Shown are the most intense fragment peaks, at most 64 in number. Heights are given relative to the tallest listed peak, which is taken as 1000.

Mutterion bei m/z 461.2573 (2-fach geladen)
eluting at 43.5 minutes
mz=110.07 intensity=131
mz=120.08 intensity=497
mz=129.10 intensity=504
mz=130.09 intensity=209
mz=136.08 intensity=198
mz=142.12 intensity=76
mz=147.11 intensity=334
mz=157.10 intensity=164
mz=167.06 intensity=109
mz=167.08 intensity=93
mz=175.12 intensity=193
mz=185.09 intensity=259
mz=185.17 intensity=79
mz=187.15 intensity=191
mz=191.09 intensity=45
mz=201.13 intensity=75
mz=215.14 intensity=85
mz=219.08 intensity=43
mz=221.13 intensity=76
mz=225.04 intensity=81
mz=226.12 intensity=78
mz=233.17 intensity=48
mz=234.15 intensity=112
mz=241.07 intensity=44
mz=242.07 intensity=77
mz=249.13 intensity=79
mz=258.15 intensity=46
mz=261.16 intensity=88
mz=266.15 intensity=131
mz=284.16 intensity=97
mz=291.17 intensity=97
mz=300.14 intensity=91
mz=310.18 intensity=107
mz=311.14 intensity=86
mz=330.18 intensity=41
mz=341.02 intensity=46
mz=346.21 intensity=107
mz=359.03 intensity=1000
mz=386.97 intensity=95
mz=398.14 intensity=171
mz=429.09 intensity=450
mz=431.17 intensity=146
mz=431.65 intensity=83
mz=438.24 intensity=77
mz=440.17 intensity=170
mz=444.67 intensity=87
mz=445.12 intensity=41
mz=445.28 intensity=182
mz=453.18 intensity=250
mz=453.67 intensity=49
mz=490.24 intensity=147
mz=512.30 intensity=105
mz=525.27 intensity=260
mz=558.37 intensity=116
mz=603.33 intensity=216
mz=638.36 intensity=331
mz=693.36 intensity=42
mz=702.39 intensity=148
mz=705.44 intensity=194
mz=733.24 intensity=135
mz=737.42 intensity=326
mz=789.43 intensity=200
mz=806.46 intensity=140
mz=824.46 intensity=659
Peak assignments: 120.08 is F immonium; 129.10 is y1-H2O; 130.09 is y1-NH3; 147.11 is y1; 157.10 is a2; 167.08 is b2-H2O; 185.09 is b2; 234.15 is y2; 266.15 is b3-H2O; 284.16 is b3; 291.17 is y3; 438.24 is y4; 525.27 is y5; 638.36 is y6; 737.42 is y7; 824.46 is y8
Candidates:
- PSVISFGSK	0.99
Chemical formula: C42H68N10O13 | Calculated mass: 920.4967 Da | Backbone bonds with an ion: 8 of 8 | From protein: Heat shock protein 105 kDa (HSPH1, Q92598) | Location: 36-44 | Protein's organism: Homo sapiens | Observed mass: 920.500 Da

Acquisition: The sample under study is from Homo sapiens. Fragment ions were generated by HCD.